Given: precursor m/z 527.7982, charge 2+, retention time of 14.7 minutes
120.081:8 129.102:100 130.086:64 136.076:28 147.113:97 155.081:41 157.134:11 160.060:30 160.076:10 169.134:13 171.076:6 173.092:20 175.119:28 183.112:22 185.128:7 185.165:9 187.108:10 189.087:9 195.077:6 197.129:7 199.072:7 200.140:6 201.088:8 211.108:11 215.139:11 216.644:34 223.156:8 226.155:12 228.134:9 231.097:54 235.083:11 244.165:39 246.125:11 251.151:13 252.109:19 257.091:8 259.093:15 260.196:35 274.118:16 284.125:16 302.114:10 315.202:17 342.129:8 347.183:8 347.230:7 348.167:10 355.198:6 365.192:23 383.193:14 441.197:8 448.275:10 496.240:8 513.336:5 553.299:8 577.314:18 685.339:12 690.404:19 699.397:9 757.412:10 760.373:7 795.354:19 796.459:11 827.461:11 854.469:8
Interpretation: INHLETSLK
Estimated probability: 0.99
Also possible: n/a
Modified residues: none; Calculated mass: 1053.5819 Da; Error: -0.0 ppm; Explained intensity: 38%; Cleavages seen: 7 of 8; Protein's organism: Mus musculus; Residues the ladder does not order: I1-N2
Fragment annotation:
y(1)-H2O+	129.102
y(1)+	147.113
y(1)-NH3+	130.086
y(2)+	260.196
b(3)+	365.192
y(6)+	690.404
y(5)+	577.314
b(2)-NH3+	211.108
y(7)+	827.461
y(4)+	448.275
b(3)-NH3+	348.167
b(2)+	228.134
b(3)-H2O+	347.183
y(3)+	347.230
a(2)+	200.140

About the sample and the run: The sample was sourced from Mus musculus. Sample details: strain: E14 embryonic stem cells; material: cells; treatment: bait: 3HA-Ssrp1; extract: anti-HA immunoprecipitation. Proteolysis: trypsin. Fragmentation: HCD; instrument: Q Exactive.